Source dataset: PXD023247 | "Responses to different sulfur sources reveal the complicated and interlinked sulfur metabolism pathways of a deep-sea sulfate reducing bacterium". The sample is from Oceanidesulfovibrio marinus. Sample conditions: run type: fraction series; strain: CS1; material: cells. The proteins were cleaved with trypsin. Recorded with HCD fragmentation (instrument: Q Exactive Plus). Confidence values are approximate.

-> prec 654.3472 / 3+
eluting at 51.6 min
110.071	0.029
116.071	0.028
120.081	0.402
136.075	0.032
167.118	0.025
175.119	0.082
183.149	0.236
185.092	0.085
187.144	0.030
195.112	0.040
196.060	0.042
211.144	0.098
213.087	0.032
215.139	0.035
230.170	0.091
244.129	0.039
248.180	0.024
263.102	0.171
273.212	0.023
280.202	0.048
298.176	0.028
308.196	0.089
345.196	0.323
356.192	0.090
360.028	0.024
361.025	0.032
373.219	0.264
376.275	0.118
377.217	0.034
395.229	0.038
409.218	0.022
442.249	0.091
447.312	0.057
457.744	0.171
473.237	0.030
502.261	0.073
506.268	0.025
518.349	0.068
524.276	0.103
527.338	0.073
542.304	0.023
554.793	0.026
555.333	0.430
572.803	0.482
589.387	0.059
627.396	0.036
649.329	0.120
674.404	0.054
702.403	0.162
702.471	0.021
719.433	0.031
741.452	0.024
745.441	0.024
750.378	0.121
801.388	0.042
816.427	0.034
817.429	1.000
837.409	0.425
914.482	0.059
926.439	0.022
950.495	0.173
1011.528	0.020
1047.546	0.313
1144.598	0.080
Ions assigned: 175.12 -> y1+, 373.22 -> y3+, 502.26 -> y4+, 649.33 -> y5+, 750.38 -> y6+, 837.41 -> y7+, 950.50 -> y8+, 1047.55 -> y9+, 524.28 -> y9++, 1144.60 -> y10+, 572.80 -> y10++, 345.20 -> b1+, 442.25 -> b2+, 555.33 -> b3+, 702.40 -> b4+, 817.43 -> b5+, 914.48 -> b6+, 1011.53 -> b7+, 356.19 -> y3-NH3+, 527.34 -> a3+, 674.40 -> a4+, 167.12 -> internal-PP-CO, 183.15 -> internal-PL-CO, 185.09 -> internal-DP-CO, 195.11 -> internal-PP, 211.14 -> internal-PL, 213.09 -> internal-DP, 263.10 -> internal-FD, 298.18 -> internal-PIS, 308.20 -> internal-PPI, 395.23 -> internal-PPIS, 473.24 -> internal-PLFD, 120.08 -> F immonium, 230.17 -> intact tag
Putative peptide: (+229.16)-DPLFDPPISTFEPTR
Est. probability: 99%
Modified residues: a TMT 6/10/11-plex tag on the N-terminus | Monoisotopic mass: 1960.0145 Da | Precursor mass error: +2.7 ppm | Intensity explained: 83% | Bond coverage: 13 of 14 | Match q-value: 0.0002